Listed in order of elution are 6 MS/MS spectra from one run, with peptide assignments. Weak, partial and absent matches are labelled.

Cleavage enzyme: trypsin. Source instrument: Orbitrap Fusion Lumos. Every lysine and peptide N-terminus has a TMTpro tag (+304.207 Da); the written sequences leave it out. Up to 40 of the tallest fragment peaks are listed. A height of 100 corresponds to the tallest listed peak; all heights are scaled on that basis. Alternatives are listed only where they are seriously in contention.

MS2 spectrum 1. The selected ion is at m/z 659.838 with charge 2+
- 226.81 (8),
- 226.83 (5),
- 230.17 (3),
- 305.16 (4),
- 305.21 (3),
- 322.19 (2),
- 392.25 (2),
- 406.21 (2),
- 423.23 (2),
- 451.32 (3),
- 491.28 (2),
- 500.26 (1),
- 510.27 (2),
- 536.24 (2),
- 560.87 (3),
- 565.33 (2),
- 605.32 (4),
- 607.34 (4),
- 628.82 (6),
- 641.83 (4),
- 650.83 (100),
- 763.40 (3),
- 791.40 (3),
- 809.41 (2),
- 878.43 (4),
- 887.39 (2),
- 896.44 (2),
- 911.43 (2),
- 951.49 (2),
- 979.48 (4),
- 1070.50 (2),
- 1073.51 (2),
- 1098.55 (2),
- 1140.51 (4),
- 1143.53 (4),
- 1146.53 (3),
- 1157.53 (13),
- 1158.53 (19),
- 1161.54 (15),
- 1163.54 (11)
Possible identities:
1. STNW(+15.99)STFR 0.85
Mods: oxidation on W4; Calculated mass: 1317.6638 Da; Precursor neutral mass: 1317.661 Da; Order not shown by the fragments: T2-N3, F7-R8
Peaks accounted for: y2-NH3 = 305.16, intact tag = 305.21, y2 = 322.19, b1 = 392.25, y3-NH3 = 406.21, y3 = 423.23, y4 = 510.27, b3 = 607.34, parent-H2O 2+ = 650.83, b4-H2O = 791.40, b4 = 809.41, b5-H2O = 878.43, b5 = 896.44, b6-H2O = 979.48

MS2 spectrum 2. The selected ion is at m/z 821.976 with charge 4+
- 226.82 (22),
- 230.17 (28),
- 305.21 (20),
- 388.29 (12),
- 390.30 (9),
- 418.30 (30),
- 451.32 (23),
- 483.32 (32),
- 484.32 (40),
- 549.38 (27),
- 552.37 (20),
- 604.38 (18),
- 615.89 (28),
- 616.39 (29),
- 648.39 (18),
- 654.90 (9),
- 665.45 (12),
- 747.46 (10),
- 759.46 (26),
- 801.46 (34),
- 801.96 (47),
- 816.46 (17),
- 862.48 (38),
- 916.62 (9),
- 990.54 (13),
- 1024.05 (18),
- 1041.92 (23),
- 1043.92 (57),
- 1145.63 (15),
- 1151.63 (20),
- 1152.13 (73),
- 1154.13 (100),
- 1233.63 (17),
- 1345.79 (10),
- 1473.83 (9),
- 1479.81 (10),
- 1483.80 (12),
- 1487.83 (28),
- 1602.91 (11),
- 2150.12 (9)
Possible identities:
1. LKDLETQSQDGTFDKLTK as its M+1 isotope 0.75
2. LKDLETQSQ(+0.98)DGTFDKLTK 0.10
3. LKDLETQ(+0.98)SQDGTFDKLTK 0.05
Precursor neutral mass: 3283.875 Da (M+1 peak)
Peaks accounted for under the best match: intact tag = 305.21, a1 = 390.30, b1 = 418.30, y1 = 451.32, b3 2+ = 483.32, y4 2+ = 549.38, y2 = 552.37, b5 2+ = 604.38, b6 2+ = 654.90, y3 = 665.45, y8 2+ = 759.46, y15-NH3 2+ = 1151.63, y15-NH3 2+ M+1 = 1152.13

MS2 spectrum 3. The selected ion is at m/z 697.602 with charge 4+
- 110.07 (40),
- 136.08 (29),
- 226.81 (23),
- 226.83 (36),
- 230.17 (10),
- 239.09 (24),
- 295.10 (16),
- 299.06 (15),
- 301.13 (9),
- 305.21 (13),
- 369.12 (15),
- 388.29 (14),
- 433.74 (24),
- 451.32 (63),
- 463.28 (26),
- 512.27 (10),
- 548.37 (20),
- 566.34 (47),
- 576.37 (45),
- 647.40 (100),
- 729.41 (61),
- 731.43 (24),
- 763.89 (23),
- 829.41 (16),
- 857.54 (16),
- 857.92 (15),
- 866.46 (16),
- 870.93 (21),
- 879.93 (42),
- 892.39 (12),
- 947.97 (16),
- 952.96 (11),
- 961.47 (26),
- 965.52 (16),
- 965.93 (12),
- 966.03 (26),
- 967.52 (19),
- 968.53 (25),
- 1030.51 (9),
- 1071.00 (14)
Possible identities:
1. TGIAPLFNEEQMTYHYDK and a sodium ion in place of a proton (+21.982 Da), position not fixed by the fragments 0.90
Precursor neutral mass: 2786.379 Da
Peaks accounted for: H immonium = 110.07, Y immonium = 136.08, internal YH = 301.13, intact tag = 305.21, y4 2+ = 433.74, y1 = 451.32, b2 = 463.28, a3 = 548.37, y2 = 566.34, b3 = 576.37, b4 = 647.40, y3 = 729.41, b6 = 857.54, y4 = 866.46, y11 2+ = 892.39, y12 2+ = 965.93, y14 2+ = 1071.00

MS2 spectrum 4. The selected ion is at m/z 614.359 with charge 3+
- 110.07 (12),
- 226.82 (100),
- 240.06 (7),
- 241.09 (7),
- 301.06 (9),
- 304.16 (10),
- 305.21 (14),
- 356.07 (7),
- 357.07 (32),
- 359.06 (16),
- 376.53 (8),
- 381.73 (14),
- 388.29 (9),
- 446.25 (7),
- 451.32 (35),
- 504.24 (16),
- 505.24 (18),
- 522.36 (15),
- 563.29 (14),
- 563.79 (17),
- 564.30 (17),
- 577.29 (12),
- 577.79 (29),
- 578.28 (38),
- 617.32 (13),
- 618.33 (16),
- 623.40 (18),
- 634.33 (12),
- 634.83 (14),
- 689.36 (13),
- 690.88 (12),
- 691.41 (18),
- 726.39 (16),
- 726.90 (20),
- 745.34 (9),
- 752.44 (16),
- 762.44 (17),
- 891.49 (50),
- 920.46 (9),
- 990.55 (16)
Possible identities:
1. W(+15.99)ALAEVVETAK 0.70
Precursor neutral mass: 1840.055 Da
Peaks accounted for: intact tag = 305.21, y1 = 451.32, y2 = 522.36, y3 = 623.40, b3 = 691.41, y4 = 752.44, b4 = 762.44, b5 = 891.49, b6 = 990.55

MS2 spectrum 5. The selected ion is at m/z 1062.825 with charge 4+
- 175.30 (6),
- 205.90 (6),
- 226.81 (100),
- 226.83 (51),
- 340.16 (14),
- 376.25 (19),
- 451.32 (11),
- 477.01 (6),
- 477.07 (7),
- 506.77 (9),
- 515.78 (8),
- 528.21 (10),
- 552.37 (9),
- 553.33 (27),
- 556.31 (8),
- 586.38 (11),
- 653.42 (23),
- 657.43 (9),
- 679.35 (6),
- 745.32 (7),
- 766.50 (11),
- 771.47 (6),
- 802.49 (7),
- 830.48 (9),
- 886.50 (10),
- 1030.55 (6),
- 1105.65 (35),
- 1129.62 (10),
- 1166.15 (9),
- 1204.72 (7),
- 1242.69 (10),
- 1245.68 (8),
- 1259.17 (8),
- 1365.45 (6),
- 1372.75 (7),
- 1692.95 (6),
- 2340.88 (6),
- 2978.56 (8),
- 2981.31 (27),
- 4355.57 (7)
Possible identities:
1. APLANN(+0.98)GSVLEQSTPNKWPEWDVPGGQLTTK 0.98
Mods: deamidation on N6; Calculated mass: 4247.2684 Da; Precursor neutral mass: 4247.271 Da; Order not shown by the fragments: P2-L3, G7-S8, E11-K17, P19-D22, P24-Q27
Peaks accounted for: internal PGGQ = 340.16, b1 = 376.25, y1 = 451.32, internal PEWD = 528.21, y2 = 552.37, y8 2+ = 553.33, b3 = 586.38, y3 = 653.42, b4 = 657.43, y4 = 766.50, b5 = 771.47, internal PNKW = 830.48, b6 = 886.50, b8 = 1030.55, y8 = 1105.65, b9 = 1129.62, b17 2+ = 1166.15, y9 = 1204.72, b10 = 1242.69, b18 2+ = 1259.17

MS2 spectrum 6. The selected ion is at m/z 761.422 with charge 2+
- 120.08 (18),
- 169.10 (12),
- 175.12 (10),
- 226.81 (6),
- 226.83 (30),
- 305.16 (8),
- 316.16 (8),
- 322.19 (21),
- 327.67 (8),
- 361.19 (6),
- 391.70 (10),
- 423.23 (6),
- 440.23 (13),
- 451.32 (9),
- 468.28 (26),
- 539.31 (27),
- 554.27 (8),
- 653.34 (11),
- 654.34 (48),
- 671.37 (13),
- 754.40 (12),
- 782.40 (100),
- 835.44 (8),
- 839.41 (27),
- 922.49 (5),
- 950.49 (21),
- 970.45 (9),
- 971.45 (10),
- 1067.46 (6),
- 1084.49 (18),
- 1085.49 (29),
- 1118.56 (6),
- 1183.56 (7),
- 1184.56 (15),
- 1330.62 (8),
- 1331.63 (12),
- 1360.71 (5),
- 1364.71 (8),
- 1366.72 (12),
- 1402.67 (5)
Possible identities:
1. VAPDIVWDFR 0.90
Mods: only the fixed ones; Calculated mass: 1520.8312 Da; Precursor neutral mass: 1520.829 Da; Order not shown by the fragments: A2-D4, I5-D8
Peaks accounted for: F immonium = 120.08, y1 = 175.12, y2-NH3 = 305.16, y2 = 322.19, y6 = 835.44, y9 = 1118.56